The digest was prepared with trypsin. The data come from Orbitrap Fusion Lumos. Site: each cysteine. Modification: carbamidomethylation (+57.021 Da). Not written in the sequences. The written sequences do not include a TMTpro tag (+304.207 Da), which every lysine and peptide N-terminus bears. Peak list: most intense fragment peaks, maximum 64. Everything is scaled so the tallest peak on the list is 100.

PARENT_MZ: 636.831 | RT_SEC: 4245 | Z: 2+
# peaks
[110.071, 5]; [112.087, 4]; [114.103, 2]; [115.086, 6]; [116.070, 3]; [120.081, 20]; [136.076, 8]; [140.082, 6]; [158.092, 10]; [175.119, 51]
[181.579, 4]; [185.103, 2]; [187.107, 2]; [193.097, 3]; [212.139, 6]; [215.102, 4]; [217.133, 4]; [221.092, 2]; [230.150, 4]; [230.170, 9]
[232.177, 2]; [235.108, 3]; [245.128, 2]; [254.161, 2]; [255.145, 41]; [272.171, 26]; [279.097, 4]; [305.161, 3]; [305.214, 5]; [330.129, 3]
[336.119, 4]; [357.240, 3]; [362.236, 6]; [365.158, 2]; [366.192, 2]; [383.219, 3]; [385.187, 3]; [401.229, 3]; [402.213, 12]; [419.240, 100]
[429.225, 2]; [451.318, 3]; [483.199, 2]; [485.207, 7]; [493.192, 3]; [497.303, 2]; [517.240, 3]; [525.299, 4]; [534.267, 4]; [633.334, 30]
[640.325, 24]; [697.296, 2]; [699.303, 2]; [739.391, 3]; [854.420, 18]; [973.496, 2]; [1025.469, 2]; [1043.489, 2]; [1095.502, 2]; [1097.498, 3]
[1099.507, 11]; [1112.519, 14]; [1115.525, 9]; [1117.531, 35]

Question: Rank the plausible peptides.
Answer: GYDVDFPR
Confidence in the match: confident

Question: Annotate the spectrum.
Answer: y3 (419.240), y1 (175.119), y2-NH3 (255.145), y5 (633.334), y2 (272.171), b3 (640.325), F immonium (120.081), b5 (854.420), y3-NH3 (402.213), y1-NH3 (158.092), Y immonium (136.076), b1 (362.236), tag ion (305.214), R-NH3 immonium (112.087), y4 (534.267), int. FP-CO (217.133), b2 (525.299), int. DV (215.102), int. YD (279.097), int. DVD (330.129), b4 (739.391), y4-NH3 (517.240), y3-H2O (401.229), int. YDVD (493.192), int. DV-CO (187.107), int. FP (245.128), y2-H2O (254.161), a2 (497.303)

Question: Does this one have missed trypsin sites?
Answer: It has none.

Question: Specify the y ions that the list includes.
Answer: y1, y2, y3, y4 and y5.

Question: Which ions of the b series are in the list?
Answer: b1, b2, b3, b4 and b5.